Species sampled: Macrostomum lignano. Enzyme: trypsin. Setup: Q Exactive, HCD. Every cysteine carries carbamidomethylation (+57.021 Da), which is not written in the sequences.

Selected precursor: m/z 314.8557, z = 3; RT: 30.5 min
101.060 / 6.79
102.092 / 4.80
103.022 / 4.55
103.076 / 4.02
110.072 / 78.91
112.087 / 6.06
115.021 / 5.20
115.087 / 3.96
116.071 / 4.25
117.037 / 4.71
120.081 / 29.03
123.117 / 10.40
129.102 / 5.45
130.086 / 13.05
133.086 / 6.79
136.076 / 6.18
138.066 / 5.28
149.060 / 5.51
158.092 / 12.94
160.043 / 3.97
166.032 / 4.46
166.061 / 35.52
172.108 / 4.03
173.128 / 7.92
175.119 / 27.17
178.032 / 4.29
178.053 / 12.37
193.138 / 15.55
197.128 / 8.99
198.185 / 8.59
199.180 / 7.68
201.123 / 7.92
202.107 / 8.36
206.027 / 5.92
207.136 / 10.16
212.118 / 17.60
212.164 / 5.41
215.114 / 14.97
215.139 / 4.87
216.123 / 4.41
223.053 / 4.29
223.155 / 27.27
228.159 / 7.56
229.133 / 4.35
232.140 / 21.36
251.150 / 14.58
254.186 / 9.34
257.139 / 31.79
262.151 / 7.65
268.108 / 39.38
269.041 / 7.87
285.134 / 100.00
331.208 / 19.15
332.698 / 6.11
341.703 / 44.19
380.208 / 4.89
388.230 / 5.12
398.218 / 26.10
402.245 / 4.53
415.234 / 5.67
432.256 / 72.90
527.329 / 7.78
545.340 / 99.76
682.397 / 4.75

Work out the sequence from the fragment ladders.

The precursor has m/z 314.8557 and charge 3+, which gives a neutral mass of 941.545 Da.

y ions: C-terminus first, starting mass water plus a proton (19.018):
y1 175.119: +156.101 = R
y2 232.140: +57.021 = G
y3 331.208: +99.068 = V
y4 432.256: +101.048 = T
y5 545.340: +113.084 = L/I
y6 682.397: +137.057 = H
From the final y ion to the whole peptide (MH+): 260.16 = a mass that would fit F + L/I

Putting the steps together: [260.16]HLTVGR. This is not a full sequence. I and L are not distinguished.

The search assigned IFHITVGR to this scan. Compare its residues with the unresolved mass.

260.16 = IF (calculated 260.152)
Calculated mass 941.545 Da; observed 941.545 Da.

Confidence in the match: 99%
Peak assignments: imm(H) at 110.072; imm(R-NH3) at 112.087; imm(F) at 120.081; y1-NH3 at 158.092; int. TV-CO at 173.128; y1 at 175.119; int. IT-H2O at 197.128; int. TV at 201.123; y2-NH3 at 215.114; int. IT at 215.139; int. HI-CO at 223.155; y2 at 232.140; int. HI at 251.150; int. FH-CO at 257.139; int. FH at 285.134; y3 at 331.208; y6-H2O++ at 332.698; y6++ at 341.703; b3-H2O at 380.208; b3 at 398.218; y7++ at 415.234; y4 at 432.256; y5-H2O at 527.329; y5 at 545.340; y6 at 682.397